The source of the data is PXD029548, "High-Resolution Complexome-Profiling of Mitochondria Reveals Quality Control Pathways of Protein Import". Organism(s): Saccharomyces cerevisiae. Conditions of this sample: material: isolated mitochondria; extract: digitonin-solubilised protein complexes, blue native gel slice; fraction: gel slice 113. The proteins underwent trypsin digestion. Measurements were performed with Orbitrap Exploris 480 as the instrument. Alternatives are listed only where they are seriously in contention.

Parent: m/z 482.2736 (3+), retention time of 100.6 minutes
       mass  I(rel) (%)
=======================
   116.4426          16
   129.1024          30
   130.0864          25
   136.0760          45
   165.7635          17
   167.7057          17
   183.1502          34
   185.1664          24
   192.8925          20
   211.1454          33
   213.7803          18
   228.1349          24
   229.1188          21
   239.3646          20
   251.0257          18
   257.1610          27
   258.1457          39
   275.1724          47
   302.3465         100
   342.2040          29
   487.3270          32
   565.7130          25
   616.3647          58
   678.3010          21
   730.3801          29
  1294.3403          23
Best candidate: NEPLYLVELVQK (probable, 90%)
Elemental formula: C67H109N15O20
Explained intensity: 46%
Bonds covered: 4 of 11
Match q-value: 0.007
Protein's organism: Saccharomyces cerevisiae
Observed mass: 1443.799 Da
Order not shown by the fragments: N1-L6, L9-V10, Q11-K12
Matched peaks: y1-H2O = 129.1024 | y1-NH3 = 130.0864 | immonium Y = 136.0760 | y2-H2O = 257.1610 | y2-NH3 = 258.1457 | y2 = 275.1724 | LVE internal = 342.2040 | y4 = 487.3270 | y5 = 616.3647 | b6 = 730.3801